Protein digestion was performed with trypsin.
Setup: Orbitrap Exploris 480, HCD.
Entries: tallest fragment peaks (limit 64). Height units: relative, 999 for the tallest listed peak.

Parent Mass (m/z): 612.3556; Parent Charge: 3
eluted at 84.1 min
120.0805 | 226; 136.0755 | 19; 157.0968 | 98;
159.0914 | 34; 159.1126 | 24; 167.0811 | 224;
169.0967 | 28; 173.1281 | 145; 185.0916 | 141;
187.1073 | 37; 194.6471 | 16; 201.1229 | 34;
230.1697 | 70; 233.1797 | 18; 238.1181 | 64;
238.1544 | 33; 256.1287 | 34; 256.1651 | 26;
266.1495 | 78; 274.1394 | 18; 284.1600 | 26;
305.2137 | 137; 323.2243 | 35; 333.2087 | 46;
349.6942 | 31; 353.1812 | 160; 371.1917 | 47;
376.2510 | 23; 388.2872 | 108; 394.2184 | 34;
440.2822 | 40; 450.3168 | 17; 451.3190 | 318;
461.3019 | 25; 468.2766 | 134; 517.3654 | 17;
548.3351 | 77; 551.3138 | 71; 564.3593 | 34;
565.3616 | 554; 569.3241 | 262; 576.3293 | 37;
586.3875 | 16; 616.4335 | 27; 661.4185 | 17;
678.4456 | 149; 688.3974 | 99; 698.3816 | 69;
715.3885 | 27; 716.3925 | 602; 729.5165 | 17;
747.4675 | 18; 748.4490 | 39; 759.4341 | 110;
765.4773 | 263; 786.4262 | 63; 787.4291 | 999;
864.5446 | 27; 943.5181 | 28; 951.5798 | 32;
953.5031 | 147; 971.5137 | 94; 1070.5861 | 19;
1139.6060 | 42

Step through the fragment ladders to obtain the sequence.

With m/z 612.3556 and charge 3+, the precursor has a neutral mass of 1834.045 Da.

y series, C-terminal residue first, counted from water plus a proton (19.018):
y1 451.3190: +432.3012 = K(+304.21)
y2 565.3616: +114.0426 = N
y3 678.4456: +113.0840 = L/I
y4 765.4773: +87.0317 = S
y5 864.5446: +99.0673 = V
y6 951.5798: +87.0352 = S
Whole peptide (MH+) minus the last y ion: 883.47 = a gap that this step does not resolve

Start at 1.007 (a proton) and follow the b series from the N-terminus:
b1 468.2766: +467.2693 = Y with the terminal +304.21
b2 569.3241: +101.0475 = T
b3 716.3925: +147.0684 = F
b4 787.4291: +71.0366 = A
b6 971.5137: +184.0846 = a gap consistent with P + S
b7 1070.5861: +99.0724 = V

Across the two ladders, b 787.4291 to the complement of y 951.5798: 97.05 = P

The match is [TMTpro]-YTFAPSVSLNK[TMTpro] (calculated mass 1834.049 Da). The ladders do not distinguish L from I.

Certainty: near certain, 99%
Annotated peaks: Imm-F (120.0805), Imm-Y (136.0755), internal PS-CO (157.0968), internal SV-CO (159.1126), internal PS-H2O (167.0811), internal AP (169.0967), internal SL-CO (173.1281), internal PS (185.0916), internal SV (187.1073), internal SL (201.1229), internal APS-H2O (238.1181), internal APS (256.1287), internal PSV-H2O (266.1495), internal SVS (274.1394), internal PSV (284.1600), whole tag (305.2137), internal PSVS (371.1917), a(1) (440.2822), y(1) (451.3190), b(1) (468.2766), y(2)-NH3 (548.3351), b(2)-H2O (551.3138), y(2) (565.3616), b(2) (569.3241), y(3)-NH3 (661.4185), y(3) (678.4456), a(3) (688.3974), b(3)-H2O (698.3816), b(3) (716.3925), y(4)-H2O (747.4675), y(4)-NH3 (748.4490), a(4) (759.4341), y(4) (765.4773), b(4) (787.4291), y(5) (864.5446), a(6) (943.5181), y(6) (951.5798), b(6)-H2O (953.5031), b(6) (971.5137), b(7) (1070.5861), b(8)-H2O (1139.6060)